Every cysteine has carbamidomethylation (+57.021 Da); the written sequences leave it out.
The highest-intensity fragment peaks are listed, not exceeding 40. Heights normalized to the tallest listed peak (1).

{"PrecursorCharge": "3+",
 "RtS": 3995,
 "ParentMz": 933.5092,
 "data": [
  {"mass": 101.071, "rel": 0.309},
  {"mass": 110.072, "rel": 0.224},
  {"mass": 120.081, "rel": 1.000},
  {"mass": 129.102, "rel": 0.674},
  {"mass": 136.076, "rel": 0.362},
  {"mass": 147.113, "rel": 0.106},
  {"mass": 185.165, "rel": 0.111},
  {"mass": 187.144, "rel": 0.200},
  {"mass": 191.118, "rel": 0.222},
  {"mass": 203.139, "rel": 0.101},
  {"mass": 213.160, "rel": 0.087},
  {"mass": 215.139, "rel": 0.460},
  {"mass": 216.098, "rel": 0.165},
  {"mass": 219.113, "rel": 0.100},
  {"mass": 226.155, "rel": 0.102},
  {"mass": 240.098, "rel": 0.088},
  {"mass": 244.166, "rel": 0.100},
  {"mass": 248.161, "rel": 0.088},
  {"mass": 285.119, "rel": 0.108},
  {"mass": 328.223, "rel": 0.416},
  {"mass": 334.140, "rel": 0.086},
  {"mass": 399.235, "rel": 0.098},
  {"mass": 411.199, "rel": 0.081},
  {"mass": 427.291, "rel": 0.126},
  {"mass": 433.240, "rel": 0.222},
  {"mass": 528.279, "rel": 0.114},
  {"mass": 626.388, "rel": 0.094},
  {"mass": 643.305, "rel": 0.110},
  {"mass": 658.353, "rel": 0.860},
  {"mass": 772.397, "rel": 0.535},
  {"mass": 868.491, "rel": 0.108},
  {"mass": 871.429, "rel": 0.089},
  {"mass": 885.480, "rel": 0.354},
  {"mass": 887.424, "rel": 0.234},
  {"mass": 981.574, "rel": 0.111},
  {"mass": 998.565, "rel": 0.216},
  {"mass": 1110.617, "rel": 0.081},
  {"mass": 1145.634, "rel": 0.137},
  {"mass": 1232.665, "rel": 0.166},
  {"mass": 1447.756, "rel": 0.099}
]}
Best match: TLLVQAGGQIEQISQSFLLNPQGQTK (firm, 99%)
Calculated mass: 2797.4974 Da
Error: +3.0 ppm
Backbone bonds with an ion: 17 of 25
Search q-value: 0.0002
Precursor neutral mass: 2797.506 Da
Identified fragments: 147.11 y1, 248.16 y2, 433.24 y4, 658.35 y6, 772.40 y7, 885.48 y8, 998.57 y9, 1145.63 y10, 1232.67 y11, 1447.76 y13, 215.14 b2, 328.22 b3, 427.29 b4, 626.39 b6, 868.49 b9, 981.57 b10, 1110.62 b11, 129.10 y1-H2O, 187.14 a2, 185.17 int. LV-CO, 213.16 int. LV, 216.10 int. SQ, 411.20 int. PQGQ, 101.07 Q immonium, 120.08 F immonium

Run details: The digestion used trypsin. Mass spectrometer used: Q Exactive HF-X.